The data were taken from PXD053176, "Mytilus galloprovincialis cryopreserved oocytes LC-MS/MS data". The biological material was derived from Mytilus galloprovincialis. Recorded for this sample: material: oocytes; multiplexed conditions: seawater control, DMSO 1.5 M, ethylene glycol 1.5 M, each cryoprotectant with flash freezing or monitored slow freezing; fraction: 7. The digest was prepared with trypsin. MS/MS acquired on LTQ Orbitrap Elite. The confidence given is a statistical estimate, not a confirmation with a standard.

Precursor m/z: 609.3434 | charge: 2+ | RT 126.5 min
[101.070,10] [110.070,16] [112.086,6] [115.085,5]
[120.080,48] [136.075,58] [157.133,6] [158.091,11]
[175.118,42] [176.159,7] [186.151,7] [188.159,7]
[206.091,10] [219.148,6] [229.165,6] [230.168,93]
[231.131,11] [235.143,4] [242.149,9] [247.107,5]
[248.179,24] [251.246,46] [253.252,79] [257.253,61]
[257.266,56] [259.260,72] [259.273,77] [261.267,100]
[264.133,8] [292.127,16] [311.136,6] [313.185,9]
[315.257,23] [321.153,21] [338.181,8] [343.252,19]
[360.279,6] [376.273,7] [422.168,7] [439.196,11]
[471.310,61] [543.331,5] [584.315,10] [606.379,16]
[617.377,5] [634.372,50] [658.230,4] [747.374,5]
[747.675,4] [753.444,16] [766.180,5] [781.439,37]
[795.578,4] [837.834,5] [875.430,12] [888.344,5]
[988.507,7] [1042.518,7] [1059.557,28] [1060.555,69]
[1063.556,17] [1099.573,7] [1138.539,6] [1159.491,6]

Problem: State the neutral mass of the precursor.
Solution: It comes to 1216.672 Da, via (m/z − 1.00728) × 2.

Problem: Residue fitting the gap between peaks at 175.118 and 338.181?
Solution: The residue matching the gap of 163.063 is tyrosine (Y), residue mass 163.063.

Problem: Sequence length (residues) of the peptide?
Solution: Number of residues: 7.

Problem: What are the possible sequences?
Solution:
#1 (+229.16)-LQYFVYR: 99%

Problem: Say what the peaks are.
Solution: 101.07 is imm(Q); 112.09 is imm(R-NH3); 120.08 is imm(F); 136.08 is imm(Y); 158.09 is y1-NH3; 175.12 is y1; 230.17 is cleaved tag; 315.26 is a1; 321.15 is y2-NH3; 338.18 is y2; 343.25 is b1; 439.20 is int. QYF; 471.31 is b2; 584.32 is y4; 606.38 is a3; 634.37 is b3; 747.37 is y5; 753.44 is a4; 781.44 is b4; 875.43 is y6

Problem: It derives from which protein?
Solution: Galactose-1-phosphate uridylyltransferase (MGAL_10B087543, A0A8B6CLI6), residues 216 to 222.

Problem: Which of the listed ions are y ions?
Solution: y1, y2, y4, y5 and y6.

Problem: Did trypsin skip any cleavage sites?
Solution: None were missed.

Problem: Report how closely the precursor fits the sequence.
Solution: The mass error is -7.0 ppm, as the calculated m/z is 609.3476.